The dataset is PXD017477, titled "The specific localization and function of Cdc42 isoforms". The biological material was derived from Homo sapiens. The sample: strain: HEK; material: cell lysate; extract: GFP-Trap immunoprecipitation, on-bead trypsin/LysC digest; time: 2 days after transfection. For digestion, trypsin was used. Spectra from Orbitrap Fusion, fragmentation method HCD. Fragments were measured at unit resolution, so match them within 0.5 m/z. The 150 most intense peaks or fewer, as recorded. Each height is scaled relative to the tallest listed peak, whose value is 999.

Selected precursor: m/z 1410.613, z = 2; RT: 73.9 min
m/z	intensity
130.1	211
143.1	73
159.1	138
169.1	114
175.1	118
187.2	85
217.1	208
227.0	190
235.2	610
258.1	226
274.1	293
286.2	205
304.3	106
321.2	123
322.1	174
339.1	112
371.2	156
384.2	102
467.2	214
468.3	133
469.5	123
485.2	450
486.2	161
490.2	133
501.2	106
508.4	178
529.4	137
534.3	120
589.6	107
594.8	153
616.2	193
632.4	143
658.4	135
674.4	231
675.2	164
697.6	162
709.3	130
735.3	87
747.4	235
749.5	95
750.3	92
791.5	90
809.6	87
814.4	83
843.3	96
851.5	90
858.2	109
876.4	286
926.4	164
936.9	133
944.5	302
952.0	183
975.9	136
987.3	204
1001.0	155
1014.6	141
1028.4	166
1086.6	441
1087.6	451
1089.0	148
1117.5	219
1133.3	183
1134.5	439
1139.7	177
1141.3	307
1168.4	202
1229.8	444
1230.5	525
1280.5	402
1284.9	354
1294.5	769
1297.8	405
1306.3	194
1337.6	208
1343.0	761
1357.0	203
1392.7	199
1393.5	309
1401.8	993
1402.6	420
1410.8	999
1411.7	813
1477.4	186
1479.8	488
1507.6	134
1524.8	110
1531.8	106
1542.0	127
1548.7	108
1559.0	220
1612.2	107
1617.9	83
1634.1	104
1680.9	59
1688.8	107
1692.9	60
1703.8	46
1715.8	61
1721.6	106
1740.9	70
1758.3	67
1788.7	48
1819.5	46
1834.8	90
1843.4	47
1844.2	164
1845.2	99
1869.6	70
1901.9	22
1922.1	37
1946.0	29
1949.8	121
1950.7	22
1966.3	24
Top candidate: HPSWMAAYHMNTIYLQEMMHSNQ, confident, 99%
Modifications: none | Molecular formula: C123H178N34O35S4 | Cleavages seen: 11 of 22 | Taxon: Homo sapiens | Observed mass: 2819.211 Da
Annotated peaks: 130.1 is y1-NH3 | 159.1 is immonium W | 217.1 is b2-H2O | 235.2 is b2 | 304.3 is b3-H2O | 322.1 is b3 | 467.2 is y4-H2O | 485.2 is y4 | 486.2 is y4 13C | 490.2 is b4-H2O | 508.4 is b4 | 616.2 is y5 | 697.6 is y11(2+) | 747.4 is y6 | 876.4 is y7 | 926.4 is b8-H2O | 944.5 is b8 | 1117.5 is y9 | 1280.5 is y10 | 1393.5 is y11 | 1401.8 is parent-H2O(2+) | 1703.8 is b14